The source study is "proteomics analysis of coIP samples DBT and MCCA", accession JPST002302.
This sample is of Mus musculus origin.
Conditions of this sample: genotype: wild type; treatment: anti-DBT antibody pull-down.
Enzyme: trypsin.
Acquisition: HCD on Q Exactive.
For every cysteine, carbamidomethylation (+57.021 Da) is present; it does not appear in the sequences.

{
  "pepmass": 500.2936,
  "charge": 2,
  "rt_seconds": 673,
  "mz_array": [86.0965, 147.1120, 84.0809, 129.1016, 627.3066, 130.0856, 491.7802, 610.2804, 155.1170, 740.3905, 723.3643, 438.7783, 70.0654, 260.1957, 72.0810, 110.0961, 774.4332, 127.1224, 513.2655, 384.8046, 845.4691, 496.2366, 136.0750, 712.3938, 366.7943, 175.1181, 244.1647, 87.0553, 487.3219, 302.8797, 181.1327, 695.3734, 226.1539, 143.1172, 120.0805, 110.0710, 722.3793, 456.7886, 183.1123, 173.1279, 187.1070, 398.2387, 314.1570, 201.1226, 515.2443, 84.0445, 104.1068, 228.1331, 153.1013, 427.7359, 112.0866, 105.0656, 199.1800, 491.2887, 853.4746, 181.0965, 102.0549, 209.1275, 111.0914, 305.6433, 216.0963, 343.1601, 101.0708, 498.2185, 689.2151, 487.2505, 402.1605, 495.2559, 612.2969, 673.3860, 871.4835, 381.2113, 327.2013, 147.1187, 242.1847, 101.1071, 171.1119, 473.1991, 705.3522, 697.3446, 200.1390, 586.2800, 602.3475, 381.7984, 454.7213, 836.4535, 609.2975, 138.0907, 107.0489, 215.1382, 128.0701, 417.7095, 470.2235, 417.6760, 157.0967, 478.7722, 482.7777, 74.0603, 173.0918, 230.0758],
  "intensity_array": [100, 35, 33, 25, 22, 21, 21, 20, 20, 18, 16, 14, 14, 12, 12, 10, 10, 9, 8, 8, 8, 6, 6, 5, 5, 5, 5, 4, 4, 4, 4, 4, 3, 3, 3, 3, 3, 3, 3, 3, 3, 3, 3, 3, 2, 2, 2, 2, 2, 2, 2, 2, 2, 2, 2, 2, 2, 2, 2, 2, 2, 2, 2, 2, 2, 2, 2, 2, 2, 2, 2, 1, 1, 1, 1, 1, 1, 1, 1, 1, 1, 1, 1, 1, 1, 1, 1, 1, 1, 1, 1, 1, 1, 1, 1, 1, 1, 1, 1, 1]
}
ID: [+26.0157]-KATADNLIK - 90%
Precursor error: -3.4 ppm
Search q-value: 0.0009
Observed mass: 998.573 Da
Matched peaks: 74.0603 (imm(T)), 84.0809 (imm(K-NH3)), 86.0965 (imm(L/I)), 87.0553 (imm(N)), 101.1071 (imm(K)), 127.1224 (a1+), 129.1016 (y1-H2O+), 130.0856 (y1-NH3+), 147.1120 (y1+), 155.1170 (b1+), 173.0918 (internal AT), 200.1390 (internal NL-CO), 209.1275 (b2-NH3+), 226.1539 (b2+), 228.1331 (internal NL), 230.0758 (internal DN), 242.1847 (y2-H2O+), 244.1647 (y4++), 260.1957 (y2+), 305.6433 (b6-NH3++), 314.1570 (b6++), 327.2013 (b3+), 343.1601 (internal DNL), 381.2113 (b4-NH3+), 398.2387 (b4+), 402.1605 (internal TADN), 487.3219 (y4+), 491.2887 (prec-H2O++), 491.7802 (prec-NH3++), 495.2559 (b5-H2O+), 496.2366 (b5-NH3+), 513.2655 (b5+), 602.3475 (y5+), 609.2975 (b6-H2O+), 610.2804 (b6-NH3+), 627.3066 (b6+), 673.3860 (y6+), 712.3938 (a7+), 722.3793 (b7-H2O+), 723.3643 (b7-NH3+), 740.3905 (b7+), 774.4332 (y7+), 836.4535 (b8-NH3+), 845.4691 (y8+), 853.4746 (b8+)